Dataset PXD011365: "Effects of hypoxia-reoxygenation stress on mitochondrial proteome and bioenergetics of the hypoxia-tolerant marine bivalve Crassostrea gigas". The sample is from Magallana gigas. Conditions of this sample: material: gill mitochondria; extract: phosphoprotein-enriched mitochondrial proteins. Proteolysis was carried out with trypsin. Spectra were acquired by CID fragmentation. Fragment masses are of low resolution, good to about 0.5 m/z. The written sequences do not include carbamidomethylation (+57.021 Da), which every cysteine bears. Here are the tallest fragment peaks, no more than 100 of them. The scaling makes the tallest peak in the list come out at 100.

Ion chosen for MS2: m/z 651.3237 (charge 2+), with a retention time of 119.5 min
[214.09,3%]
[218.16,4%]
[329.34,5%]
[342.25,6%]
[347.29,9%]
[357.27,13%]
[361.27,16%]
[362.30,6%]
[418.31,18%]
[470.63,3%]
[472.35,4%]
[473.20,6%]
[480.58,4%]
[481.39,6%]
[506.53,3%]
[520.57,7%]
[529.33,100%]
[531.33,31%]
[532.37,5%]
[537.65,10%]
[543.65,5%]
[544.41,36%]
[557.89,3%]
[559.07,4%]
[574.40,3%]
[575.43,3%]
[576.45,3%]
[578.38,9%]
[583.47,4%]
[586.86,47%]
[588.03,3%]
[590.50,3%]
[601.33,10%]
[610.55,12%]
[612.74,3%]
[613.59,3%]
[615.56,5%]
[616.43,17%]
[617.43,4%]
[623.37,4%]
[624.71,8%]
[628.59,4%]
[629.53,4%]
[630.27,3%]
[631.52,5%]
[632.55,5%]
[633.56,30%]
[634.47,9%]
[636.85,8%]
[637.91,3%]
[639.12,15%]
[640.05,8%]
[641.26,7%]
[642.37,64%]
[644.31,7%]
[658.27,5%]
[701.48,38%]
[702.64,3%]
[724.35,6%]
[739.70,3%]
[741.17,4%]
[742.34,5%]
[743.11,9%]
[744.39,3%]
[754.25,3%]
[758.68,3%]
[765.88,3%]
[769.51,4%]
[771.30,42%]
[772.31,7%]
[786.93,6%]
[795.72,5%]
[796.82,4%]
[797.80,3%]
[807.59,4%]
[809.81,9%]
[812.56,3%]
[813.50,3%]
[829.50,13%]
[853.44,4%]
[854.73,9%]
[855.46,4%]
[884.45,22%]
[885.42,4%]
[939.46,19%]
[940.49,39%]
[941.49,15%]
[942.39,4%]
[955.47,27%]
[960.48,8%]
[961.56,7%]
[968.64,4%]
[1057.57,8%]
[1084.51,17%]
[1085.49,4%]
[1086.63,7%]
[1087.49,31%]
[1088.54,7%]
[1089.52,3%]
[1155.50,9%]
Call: (ac)-SDPMQGILAEAK
Probability correct: 99%
PTMs: acetylation on the N-terminus; Elemental formula: C55H92N14O20S; Monoisotopic mass: 1300.6333 Da; Precursor error: -0.3 ppm; Matched intensity: 49%; Cleavages seen: 11 of 11; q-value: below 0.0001; Precursor neutral mass: 1300.633 Da
Peak identities: 529.33 y10²⁺, 642.37 prec-H2O²⁺, 586.86 y11²⁺, 771.30 b7, 701.48 y7, 531.33 y5, 955.47 b9, 884.45 b8, 418.31 y4, 1084.51 b10, 829.50 y8, 601.33 b5, 347.29 y3, 1155.50 b11, 960.48 y9, 1057.57 y10, 772.31 b7 13C, 961.56 y9 13C, 473.20 b4, 658.27 b6, 532.37 y5 13C, 218.16 y2, 885.42 b8 13C, 1085.49 b10 13C, 630.27 a6, 754.25 b7-NH3, 702.64 y7 13C